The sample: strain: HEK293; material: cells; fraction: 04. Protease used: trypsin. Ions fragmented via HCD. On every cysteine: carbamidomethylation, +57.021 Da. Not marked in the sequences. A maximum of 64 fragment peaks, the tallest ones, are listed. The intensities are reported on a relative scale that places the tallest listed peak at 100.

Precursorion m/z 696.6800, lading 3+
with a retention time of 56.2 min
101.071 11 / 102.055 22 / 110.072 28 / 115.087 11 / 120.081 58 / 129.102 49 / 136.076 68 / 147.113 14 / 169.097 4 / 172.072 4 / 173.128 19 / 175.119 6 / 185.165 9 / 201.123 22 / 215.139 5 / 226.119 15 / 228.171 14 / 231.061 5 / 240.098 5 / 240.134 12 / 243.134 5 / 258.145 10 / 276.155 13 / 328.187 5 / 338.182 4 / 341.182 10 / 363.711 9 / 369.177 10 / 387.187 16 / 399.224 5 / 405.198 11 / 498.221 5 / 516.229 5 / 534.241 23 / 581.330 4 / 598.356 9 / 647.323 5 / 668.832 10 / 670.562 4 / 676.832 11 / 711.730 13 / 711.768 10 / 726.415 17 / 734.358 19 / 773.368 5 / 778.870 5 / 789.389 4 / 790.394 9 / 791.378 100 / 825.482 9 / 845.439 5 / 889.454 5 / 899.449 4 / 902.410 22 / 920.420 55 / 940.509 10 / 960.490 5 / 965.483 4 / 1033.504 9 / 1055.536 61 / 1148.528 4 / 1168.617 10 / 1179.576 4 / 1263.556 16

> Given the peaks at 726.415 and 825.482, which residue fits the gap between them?
With a residue mass of 99.068, valine (V) matches the gap of 99.067.

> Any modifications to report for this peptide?
Yes, it bears deamidation on Q16.

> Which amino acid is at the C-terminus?
Lysine, K.

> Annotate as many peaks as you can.
147.113 y1 +K, 276.155 y2 +E, 405.198 y3 +Q[Deamidated], 534.241 y4 +E, 647.323 y5 +L, 734.358 y6 +S, 791.378 y7 +G, 920.420 y8 +E, 1033.504 y9 +L, 1148.528 y10 +D, 1263.556 y11 +D, 228.171 b2 +VK, 598.356 b5 +LEQ, 726.415 b6 +Q, 363.711 b6^2+, 825.482 b7 +V, 940.509 b8 +D, 1055.536 b9 +D, 1168.617 b10 +L, 129.102 y1-18, 258.145 y2-18, 387.187 y3-18, 516.229 y4-18, 773.368 y7-18, 902.410 y8-18, 581.330 b5-17, 173.128 int(SL-28), 201.123 int(SL), 215.139 int(LE-28), 231.061 int(DD), 243.134 int(LE), 101.071 immonium Q, 102.055 immonium E

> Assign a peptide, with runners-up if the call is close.
1. VKLEQQVDDLEGSLEQ[Deamidated]EK (prob. 0.90)

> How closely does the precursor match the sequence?
Calc. m/z 696.6829, error -4.2 ppm.

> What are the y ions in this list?
y1, y2, y3, y4, y5, y6, y7, y8, y9, y10 and y11.